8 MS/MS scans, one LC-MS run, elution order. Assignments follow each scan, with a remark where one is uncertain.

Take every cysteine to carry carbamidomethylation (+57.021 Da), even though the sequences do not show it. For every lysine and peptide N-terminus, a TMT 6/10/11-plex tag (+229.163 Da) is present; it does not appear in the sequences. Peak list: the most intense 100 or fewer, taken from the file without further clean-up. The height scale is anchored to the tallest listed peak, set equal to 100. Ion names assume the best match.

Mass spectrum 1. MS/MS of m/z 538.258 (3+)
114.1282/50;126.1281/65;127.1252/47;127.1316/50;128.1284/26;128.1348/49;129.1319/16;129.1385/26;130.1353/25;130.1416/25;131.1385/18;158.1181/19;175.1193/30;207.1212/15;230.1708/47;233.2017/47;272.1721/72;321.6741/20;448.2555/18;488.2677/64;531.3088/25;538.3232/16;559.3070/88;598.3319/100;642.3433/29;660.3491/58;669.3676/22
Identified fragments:
- 175.1193: y1
- 272.1721: y2
- 488.2677: b3
- 559.3070: b4
- 660.3491: b5
- 598.3319: y6-H3PO4
- 669.3676: y7-H3PO4
- 642.3433: b5-H2O
- 531.3088: a4
- 230.1708: whole tag
- 126.1281: tag reporter
- 127.1252: tag reporter
- 127.1316: tag reporter
- 128.1284: tag reporter
- 128.1348: tag reporter
- 129.1319: tag reporter
- 129.1385: tag reporter
- 130.1353: tag reporter
- 130.1416: tag reporter
- 131.1385: tag reporter
Top hit: NSGATADAGSIS[+79.9663]PR
Conf.: highly likely
Close rivals: NSGATADAGS[+79.9663]ISPR - less likely
The peaks do not settle the modification site.
Formula: C59[13C]4H107N19[15N]O27P
Bond coverage: 5 of 13
Order not shown by the fragments: N1-G3, A6-S12

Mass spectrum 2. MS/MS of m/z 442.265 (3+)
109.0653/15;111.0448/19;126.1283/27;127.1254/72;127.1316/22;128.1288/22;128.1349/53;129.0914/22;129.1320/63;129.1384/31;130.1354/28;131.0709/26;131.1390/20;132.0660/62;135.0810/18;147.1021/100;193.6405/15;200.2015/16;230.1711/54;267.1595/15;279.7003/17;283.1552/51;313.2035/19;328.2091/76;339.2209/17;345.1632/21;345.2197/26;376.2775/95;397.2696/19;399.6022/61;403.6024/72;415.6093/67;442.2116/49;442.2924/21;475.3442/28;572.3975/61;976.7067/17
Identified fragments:
- 376.2775: y1
- 475.3442: y2
- 572.3975: y3
- 193.6405: b1^2
- 328.2091: b4-H3PO4^2
- 230.1711: whole tag
- 126.1283: tag reporter
- 127.1254: tag reporter
- 127.1316: tag reporter
- 128.1288: tag reporter
- 128.1349: tag reporter
- 129.1320: tag reporter
- 129.1384: tag reporter
- 130.1354: tag reporter
- 131.1390: tag reporter
Top hit: RLSS[+79.9663]PVK
Conf.: highly likely
Close rivals: RLS[+79.9663]SPVK - less likely
The peaks do not settle the modification site.
Formula: C50[13C]8H104N13[15N]2O17P
Bond coverage: 4 of 6
Order not shown by the fragments: L2-S4

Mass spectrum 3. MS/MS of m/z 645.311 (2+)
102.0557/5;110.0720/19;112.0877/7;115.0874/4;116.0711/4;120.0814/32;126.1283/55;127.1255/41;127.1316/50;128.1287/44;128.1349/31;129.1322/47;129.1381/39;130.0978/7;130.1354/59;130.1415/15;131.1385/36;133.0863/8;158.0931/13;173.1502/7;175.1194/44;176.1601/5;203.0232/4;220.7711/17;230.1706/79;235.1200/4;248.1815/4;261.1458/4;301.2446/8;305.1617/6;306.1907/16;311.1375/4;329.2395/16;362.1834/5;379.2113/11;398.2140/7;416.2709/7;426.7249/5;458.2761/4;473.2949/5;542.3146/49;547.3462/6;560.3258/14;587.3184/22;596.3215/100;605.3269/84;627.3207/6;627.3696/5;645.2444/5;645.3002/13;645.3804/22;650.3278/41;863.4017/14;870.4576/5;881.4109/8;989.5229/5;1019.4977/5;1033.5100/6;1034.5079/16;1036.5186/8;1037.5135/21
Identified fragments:
- 175.1194: y1
- 379.2113: y3
- 650.3278: y6
- 329.2395: b1
- 416.2709: b2
- 473.2949: b3
- 158.0931: y1-NH3
- 305.1617: y2-NH3
- 362.1834: y3-NH3
- 863.4017: y9-H3PO4
- 542.3146: b4-H3PO4
- 870.4576: b8-H3PO4
- 301.2446: a1
- 596.3215: p-H3PO4^2
- 112.0877: imm(R-NH3)
- 120.0814: imm(F)
- 230.1706: whole tag
- 126.1283: tag reporter
- 127.1255: tag reporter
- 127.1316: tag reporter
- 128.1287: tag reporter
- 128.1349: tag reporter
- 129.1322: tag reporter
- 129.1381: tag reporter
- 130.1354: tag reporter
- 130.1415: tag reporter
- 131.1385: tag reporter
Top hit: VSGS[+79.9663]PSSGFR
Conf.: highly likely
Formula: C49[13C]4H86N14[15N]O20P
Bond coverage: 6 of 9
Order not shown by the fragments: P5-S7, G8-F9

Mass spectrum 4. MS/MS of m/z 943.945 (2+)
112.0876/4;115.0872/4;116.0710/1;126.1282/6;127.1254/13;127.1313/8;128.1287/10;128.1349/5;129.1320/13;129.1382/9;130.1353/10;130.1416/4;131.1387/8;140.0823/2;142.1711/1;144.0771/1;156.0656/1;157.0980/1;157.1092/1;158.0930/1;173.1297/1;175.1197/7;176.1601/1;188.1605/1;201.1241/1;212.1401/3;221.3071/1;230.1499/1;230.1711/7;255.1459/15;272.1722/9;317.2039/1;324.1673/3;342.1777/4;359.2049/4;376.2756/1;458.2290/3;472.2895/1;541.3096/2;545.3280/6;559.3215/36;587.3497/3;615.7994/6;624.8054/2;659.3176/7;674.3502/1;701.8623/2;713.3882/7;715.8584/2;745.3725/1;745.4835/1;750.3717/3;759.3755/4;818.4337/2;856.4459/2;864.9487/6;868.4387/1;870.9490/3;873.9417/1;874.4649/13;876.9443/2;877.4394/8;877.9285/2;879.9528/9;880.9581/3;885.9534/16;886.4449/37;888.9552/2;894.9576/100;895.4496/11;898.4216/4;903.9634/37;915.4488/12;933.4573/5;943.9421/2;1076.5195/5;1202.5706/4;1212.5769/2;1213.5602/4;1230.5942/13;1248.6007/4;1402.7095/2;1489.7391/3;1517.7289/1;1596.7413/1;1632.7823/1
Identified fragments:
- 175.1197: y1
- 272.1722: y2
- 359.2049: y3
- 472.2895: y4
- 559.3215: y5
- 674.3502: y6
- 874.4649: y8
- 1076.5195: y10
- 317.2039: b1
- 587.3497: b3
- 157.1092: y1-H2O
- 158.0930: y1-NH3
- 255.1459: y2-NH3
- 342.1777: y3-NH3
- 541.3096: y5-H2O
- 856.4459: y8-H2O
- 1202.5706: y12-H3PO4
- 713.3882: b5-H3PO4
- 915.4488: b7-H3PO4
- 458.2290: b7-H3PO4^2
- 1230.5942: b10-H3PO4
- 615.7994: b10-H3PO4^2
- 659.3176: b11-H3PO4^2
- 715.8584: b12-H3PO4^2
- 1517.7289: b13-H3PO4
- 759.3755: b13-H3PO4^2
- 894.9576: p-H3PO4^2
- 943.9421: p^2
- 173.1297: internal SL-CO
- 201.1241: internal SL
- 112.0876: imm(R-NH3)
- 230.1711: whole tag
- 126.1282: tag reporter
- 127.1254: tag reporter
- 127.1313: tag reporter
- 128.1287: tag reporter
- 128.1349: tag reporter
- 129.1320: tag reporter
- 129.1382: tag reporter
- 130.1353: tag reporter
- 130.1416: tag reporter
- 131.1387: tag reporter
Top hit: SNRGS[+79.9663]SDSLDSLSPR
Conf.: highly likely
Formula: C69[13C]4H125N23[15N]O32P
Bond coverage: 10 of 14
Order not shown by the fragments: N2-R3, G4-S5, S6-D7, S8-L9

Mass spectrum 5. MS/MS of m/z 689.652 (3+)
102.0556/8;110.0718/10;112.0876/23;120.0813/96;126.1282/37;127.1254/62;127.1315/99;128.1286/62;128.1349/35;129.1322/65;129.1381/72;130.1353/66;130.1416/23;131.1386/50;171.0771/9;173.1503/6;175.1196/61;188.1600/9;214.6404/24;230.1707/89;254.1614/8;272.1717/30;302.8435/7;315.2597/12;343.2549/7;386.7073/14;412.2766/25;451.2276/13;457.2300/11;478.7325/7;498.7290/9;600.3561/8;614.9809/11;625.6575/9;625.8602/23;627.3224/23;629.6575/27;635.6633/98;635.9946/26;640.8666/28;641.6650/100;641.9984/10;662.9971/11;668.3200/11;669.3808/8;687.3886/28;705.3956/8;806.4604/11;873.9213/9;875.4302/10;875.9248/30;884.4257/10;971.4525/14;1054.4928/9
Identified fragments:
- 175.1196: y1
- 272.1717: y2
- 214.6404: y3^2
- 386.7073: y6^2
- 451.2276: y7^2
- 343.2549: b1
- 254.1614: y2-H2O
- 627.3224: y5-NH3
- 884.4257: y7-NH3
- 971.4525: y8-NH3
- 412.2766: b2-H3PO4
- 600.3561: b4-H3PO4
- 687.3886: b5-H3PO4
- 315.2597: a1
- 668.3200: p-CH4SO^3
- 102.0556: imm(E)
- 112.0876: imm(R-NH3)
- 120.0813: imm(F)
- 230.1707: whole tag
- 126.1282: tag reporter
- 127.1254: tag reporter
- 127.1315: tag reporter
- 128.1286: tag reporter
- 128.1349: tag reporter
- 129.1322: tag reporter
- 129.1381: tag reporter
- 130.1353: tag reporter
- 130.1416: tag reporter
- 131.1386: tag reporter
Top hit: LS[+79.9663]STSFM[+15.9949]SEQSERPR
Conf.: more likely than not
Close rivals: LSSTS[+79.9663]FM[+15.9949]SEQSERPR - less likely; LSS[+79.9663]TSFM[+15.9949]SEQSERPR - less likely; LSST[+79.9663]SFM[+15.9949]SEQSERPR - less likely
The peaks do not settle the modification site.

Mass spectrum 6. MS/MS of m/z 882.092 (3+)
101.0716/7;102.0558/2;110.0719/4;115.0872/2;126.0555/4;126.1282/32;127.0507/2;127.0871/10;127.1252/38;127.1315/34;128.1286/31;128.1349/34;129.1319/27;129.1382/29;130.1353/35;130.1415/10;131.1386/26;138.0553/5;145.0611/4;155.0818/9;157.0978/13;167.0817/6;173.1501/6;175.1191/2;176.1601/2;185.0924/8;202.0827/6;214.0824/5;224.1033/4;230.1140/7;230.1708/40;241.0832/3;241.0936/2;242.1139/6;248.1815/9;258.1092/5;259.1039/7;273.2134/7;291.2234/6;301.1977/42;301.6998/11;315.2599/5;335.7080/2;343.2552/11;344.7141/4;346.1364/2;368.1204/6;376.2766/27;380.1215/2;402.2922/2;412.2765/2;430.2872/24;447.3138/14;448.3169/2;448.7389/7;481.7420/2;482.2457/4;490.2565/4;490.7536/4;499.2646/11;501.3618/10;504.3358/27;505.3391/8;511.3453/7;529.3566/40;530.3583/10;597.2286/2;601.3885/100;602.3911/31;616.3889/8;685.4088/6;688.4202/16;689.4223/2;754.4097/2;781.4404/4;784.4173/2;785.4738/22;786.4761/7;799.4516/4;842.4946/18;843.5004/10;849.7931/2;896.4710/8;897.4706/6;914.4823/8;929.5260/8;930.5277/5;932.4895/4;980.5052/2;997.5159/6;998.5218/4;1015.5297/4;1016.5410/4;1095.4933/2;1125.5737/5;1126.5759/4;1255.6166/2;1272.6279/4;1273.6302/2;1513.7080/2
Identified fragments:
- 376.2766: y1
- 447.3138: y2
- 504.3358: y3
- 601.3885: y4
- 301.1977: y4^2
- 688.4202: y5
- 344.7141: y5^2
- 785.4738: y6
- 842.4946: y7
- 929.5260: y8
- 343.2552: b1
- 430.2872: b2
- 529.3566: b3
- 616.3889: b4
- 335.7080: y5-H2O^2
- 412.2765: b2-H2O
- 511.3453: b3-H2O
- 685.4088: b5-H3PO4
- 799.4516: b6-H3PO4
- 914.4823: b7-H3PO4
- 1015.5297: b8-H3PO4
- 1095.4933: b8-H2O
- 1272.6279: b10-H3PO4
- 315.2599: a1
- 402.2922: a2
- 501.3618: a3
- 127.0507: internal SG-H2O
- 127.0871: internal GP-CO
- 145.0611: internal SG
- 155.0818: internal GP
- 157.0978: internal PS-CO
- 167.0817: internal PS-H2O
- 185.0924: internal PS
- 202.0827: internal NS
- 224.1033: internal SGP-H2O
- 230.1140: internal TQ
- 241.0936: internal SGN-H2O
- 242.1139: internal SGP
- 258.1092: internal QE
- 259.1039: internal SGN
- 346.1364: internal SGNS
- 101.0716: imm(Q)
- 102.0558: imm(E)
- 230.1708: whole tag
- 126.1282: tag reporter
- 127.1252: tag reporter
- 127.1315: tag reporter
- 128.1286: tag reporter
- 128.1349: tag reporter
- 129.1319: tag reporter
- 129.1382: tag reporter
- 130.1353: tag reporter
- 130.1415: tag reporter
- 131.1386: tag reporter
- 301.6998: y4^2 13C
- 448.3169: y2 13C
- 505.3391: y3 13C
- 530.3583: b3 13C
- 602.3911: y4 13C
- 689.4223: y5 13C
- 786.4761: y6 13C
- 843.5004: y7 13C
- 930.5277: y8 13C
- 1016.5410: b8-H3PO4 13C
- 1273.6302: b10-H3PO4 13C
Top hit: LSVSS[+79.9663]NDTQESGNSSGPSPGAK
Conf.: highly likely
Close rivals: LSVSSNDT[+79.9663]QESGNSSGPSPGAK - less likely
The peaks do not settle the modification site.
Formula: C99[13C]8H177N28[15N]2O45P
Bond coverage: 12 of 21
Order not shown by the fragments: S5-S14

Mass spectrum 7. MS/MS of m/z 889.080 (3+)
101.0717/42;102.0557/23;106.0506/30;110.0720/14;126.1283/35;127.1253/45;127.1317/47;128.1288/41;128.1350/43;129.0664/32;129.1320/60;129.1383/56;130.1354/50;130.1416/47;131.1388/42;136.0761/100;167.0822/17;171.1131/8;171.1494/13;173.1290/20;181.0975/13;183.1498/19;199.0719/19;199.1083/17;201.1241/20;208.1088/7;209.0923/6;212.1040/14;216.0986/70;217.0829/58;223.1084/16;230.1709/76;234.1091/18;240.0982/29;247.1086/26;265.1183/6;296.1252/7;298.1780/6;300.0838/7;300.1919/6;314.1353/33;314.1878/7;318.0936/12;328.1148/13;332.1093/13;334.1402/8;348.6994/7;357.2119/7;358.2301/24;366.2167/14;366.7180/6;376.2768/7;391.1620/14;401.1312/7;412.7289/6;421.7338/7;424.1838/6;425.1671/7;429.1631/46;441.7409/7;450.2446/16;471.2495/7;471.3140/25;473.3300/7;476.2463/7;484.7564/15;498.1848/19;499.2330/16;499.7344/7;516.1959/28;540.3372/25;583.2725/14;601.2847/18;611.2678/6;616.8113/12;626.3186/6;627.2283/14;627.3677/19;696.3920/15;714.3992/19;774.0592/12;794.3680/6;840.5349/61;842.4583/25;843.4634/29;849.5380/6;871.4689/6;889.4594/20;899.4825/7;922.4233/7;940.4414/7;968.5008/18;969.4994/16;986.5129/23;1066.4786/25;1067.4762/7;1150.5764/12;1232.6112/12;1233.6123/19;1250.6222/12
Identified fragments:
- 106.0506: y1
- 234.1091: y2
- 358.2301: b1
- 471.3140: b2
- 940.4414: b6
- 216.0986: y2-H2O
- 217.0829: y2-NH3
- 540.3372: b3-H3PO4
- 627.3677: b4-H3PO4
- 714.3992: b5-H3PO4
- 794.3680: b5-H2O
- 842.4583: b6-H3PO4
- 922.4233: b6-H2O
- 899.4825: b7-H3PO4
- 986.5129: b8-H3PO4
- 1066.4786: b8-H2O
- 1250.6222: b10-H3PO4
- 296.1252: internal PTD-H2O
- 300.0838: internal DDS-H2O
- 300.1919: internal TVV
- 314.1353: internal PTD
- 318.0936: internal DDS
- 332.1093: internal TDD
- 429.1631: internal PTDD
- 516.1959: internal PTDDS
- 101.0717: imm(Q)
- 102.0557: imm(E)
- 136.0761: imm(Y)
- 230.1709: whole tag
- 126.1283: tag reporter
- 127.1253: tag reporter
- 127.1317: tag reporter
- 128.1288: tag reporter
- 128.1350: tag reporter
- 129.1320: tag reporter
- 129.1383: tag reporter
- 130.1354: tag reporter
- 130.1416: tag reporter
- 131.1388: tag reporter
- 1067.4762: b8-H2O 13C
Top hit: QLS[+79.9663]SSQGSYTVVQPTDDSLEQS
Conf.: more likely than not
Close rivals: QLSS[+79.9663]SQGSYTVVQPTDDSLEQS - less likely
The peaks do not settle the modification site.

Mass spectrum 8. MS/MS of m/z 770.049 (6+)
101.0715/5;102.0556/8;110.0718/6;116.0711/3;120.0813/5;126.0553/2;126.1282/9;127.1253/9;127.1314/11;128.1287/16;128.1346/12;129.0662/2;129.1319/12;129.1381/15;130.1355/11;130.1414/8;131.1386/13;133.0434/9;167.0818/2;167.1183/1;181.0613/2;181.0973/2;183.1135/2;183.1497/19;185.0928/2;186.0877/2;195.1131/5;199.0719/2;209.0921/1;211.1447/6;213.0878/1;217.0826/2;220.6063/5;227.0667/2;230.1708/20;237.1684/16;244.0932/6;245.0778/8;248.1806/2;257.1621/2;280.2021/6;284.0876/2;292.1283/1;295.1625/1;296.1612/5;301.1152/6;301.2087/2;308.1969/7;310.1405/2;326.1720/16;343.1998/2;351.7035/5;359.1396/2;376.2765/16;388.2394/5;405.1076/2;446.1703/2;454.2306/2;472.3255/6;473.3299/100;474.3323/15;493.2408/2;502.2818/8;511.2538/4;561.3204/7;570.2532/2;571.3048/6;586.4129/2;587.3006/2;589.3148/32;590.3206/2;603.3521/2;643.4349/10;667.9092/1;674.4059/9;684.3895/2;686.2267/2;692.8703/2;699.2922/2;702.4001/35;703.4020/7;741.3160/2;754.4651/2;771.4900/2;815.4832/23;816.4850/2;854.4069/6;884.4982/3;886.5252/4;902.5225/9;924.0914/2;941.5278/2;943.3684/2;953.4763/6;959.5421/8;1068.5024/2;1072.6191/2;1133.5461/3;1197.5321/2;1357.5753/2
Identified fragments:
- 376.2765: y1
- 473.3299: y2
- 237.1684: y2^2
- 586.4129: y3
- 643.4349: y4
- 886.5252: y6
- 301.2087: b1
- 388.2394: b2
- 502.2818: b3
- 589.3148: b4
- 702.4001: b5
- 815.4832: b6
- 902.5225: b7
- 959.5421: b8
- 1072.6191: b9
- 754.4651: y5-NH3
- 571.3048: b4-H2O
- 684.3895: b5-H2O
- 884.4982: b7-H2O
- 941.5278: b8-H2O
- 561.3204: a4
- 674.4059: a5
- 167.1183: internal PP-CO
- 183.1497: internal PL-CO
- 185.0928: internal DP-CO
- 186.0877: internal QG
- 195.1131: internal PP
- 211.1447: internal PL
- 213.0878: internal DP
- 217.0826: internal DE-CO
- 227.0667: internal DE-H2O
- 244.0932: internal QD
- 245.0778: internal DE
- 296.1612: internal PPT
- 301.1152: internal DQG
- 308.1969: internal PPL
- 310.1405: internal DPP
- 326.1720: internal PLD
- 359.1396: internal PM[+15.9949]N
- 405.1076: internal DEC
- 446.1703: internal PM[+15.9949]NS
- 454.2306: internal PLDQ
- 511.2538: internal PLDQG
- 603.3521: internal PPLPPT
- 101.0715: imm(Q)
- 102.0556: imm(E)
- 133.0434: imm(C(cam))
- 230.1708: whole tag
- 126.1282: tag reporter
- 127.1253: tag reporter
- 127.1314: tag reporter
- 128.1287: tag reporter
- 128.1346: tag reporter
- 129.1319: tag reporter
- 129.1381: tag reporter
- 130.1355: tag reporter
- 130.1414: tag reporter
- 131.1386: tag reporter
- 474.3323: y2 13C
- 590.3206: b4 13C
- 703.4020: b5 13C
- 816.4850: b6 13C
Top hit: ASNSLISGLS[+79.9663]QDEEDPPLPPTPM[+15.9949]NSLVDECPLDQGLPK
Conf.: about even
Close rivals: ASNSLISGLSQDEEDPPLPPT[+79.9663]PM[+15.9949]NSLVDECPLDQGLPK - less likely; ASNSLISGLSQDEEDPPLPPTPM[+15.9949]NS[+79.9663]LVDECPLDQGLPK - less likely
The peaks do not settle the modification site.

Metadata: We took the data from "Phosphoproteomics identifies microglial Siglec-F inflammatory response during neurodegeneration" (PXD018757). The sample was obtained from Mus musculus. Digestion protease: trypsin. Precursor fragmentation: HCD.